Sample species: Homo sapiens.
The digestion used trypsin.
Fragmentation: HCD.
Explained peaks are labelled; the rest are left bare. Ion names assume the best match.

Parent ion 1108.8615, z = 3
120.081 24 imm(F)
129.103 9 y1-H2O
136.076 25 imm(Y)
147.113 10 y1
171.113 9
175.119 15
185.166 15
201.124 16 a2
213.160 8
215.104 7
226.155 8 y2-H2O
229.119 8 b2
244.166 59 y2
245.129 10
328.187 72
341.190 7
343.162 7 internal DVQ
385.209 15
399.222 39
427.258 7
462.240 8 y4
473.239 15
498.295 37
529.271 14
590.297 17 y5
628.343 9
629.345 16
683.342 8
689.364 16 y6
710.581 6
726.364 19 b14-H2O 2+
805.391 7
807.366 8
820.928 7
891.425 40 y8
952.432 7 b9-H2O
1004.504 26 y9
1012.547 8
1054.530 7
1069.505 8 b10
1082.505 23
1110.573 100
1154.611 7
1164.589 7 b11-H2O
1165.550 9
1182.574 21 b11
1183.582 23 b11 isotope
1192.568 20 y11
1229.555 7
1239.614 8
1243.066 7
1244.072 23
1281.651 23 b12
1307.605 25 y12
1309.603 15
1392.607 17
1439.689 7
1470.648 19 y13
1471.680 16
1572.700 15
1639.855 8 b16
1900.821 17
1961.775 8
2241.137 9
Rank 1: EVDPTGHSFVLVTSLGLTYDGMLSDVQSMPK isolated at M+1 (0.90)
Modified residues: none | Chemical formula: C146H231N35O49S2 | Monoisotopic mass: 3322.6101 Da | Share of listed intensity explained: 42% | Cleavages seen: 15 of 30 | From protein: Melanoma-associated antigen 10 (MAGEA10, P43363) | Position in protein: 193-223 | Organism: Homo sapiens | Precursor neutral mass: 3323.563 Da (M+1 peak) | Order taken from the database: E1-V2, D3-V10, T13-G16, L17-T18, G21-M22, S24-D25, S28-M29